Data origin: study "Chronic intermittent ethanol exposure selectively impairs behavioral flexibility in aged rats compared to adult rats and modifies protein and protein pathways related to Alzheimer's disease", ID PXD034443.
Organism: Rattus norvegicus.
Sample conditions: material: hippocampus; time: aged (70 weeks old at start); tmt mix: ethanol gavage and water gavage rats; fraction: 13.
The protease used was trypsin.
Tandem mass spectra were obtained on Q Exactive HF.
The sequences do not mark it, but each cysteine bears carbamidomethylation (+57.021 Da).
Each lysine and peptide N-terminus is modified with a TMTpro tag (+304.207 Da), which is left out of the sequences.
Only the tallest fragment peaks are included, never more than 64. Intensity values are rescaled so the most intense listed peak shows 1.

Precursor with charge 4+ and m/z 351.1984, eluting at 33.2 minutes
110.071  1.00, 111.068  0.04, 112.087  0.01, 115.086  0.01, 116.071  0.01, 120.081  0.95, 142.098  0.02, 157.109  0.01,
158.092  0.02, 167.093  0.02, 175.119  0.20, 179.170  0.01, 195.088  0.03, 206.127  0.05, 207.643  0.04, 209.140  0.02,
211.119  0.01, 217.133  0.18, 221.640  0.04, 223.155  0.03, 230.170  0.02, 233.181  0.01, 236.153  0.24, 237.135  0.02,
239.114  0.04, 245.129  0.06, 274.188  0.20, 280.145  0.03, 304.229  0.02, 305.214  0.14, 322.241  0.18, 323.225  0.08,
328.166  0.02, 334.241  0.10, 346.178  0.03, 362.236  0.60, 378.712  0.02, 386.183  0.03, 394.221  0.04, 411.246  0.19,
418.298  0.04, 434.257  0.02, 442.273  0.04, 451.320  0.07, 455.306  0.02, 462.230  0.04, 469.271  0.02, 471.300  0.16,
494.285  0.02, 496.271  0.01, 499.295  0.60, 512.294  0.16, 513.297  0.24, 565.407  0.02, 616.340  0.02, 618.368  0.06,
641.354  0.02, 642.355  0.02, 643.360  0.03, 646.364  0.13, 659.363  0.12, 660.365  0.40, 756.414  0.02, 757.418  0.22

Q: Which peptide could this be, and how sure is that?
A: GHFPFTHVR (prob. 99%)

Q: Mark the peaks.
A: y1 at 175.119; y2 at 274.188; y3 at 411.246; y3++ at 206.127; y4 at 512.294; y5 at 659.363; y6 at 756.414; y6++ at 378.712; b1 at 362.236; b2 at 499.295; b3 at 646.364; b6++ at 496.271; y1-H2O at 157.109; y1-NH3 at 158.092; y3-NH3 at 394.221; y4-H2O at 494.285; y5-H2O at 641.354; a1 at 334.241; a2 at 471.300; a3 at 618.368; int(HV-CO) at 209.140; int(TH-CO) at 211.119; int(FP-CO) at 217.133; int(HV) at 237.135; int(TH) at 239.114; int(FP) at 245.129; int(PFT-H2O) at 328.166; int(PFT) at 346.178; int(FTH) at 386.183; imm(H) at 110.071; imm(R-NH3) at 112.087; imm(F) at 120.081; whole tag at 305.214

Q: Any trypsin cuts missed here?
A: None.

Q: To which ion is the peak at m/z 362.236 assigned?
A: m/z 362.236 is assigned as b1, that is, the first residue (G), charge 1+.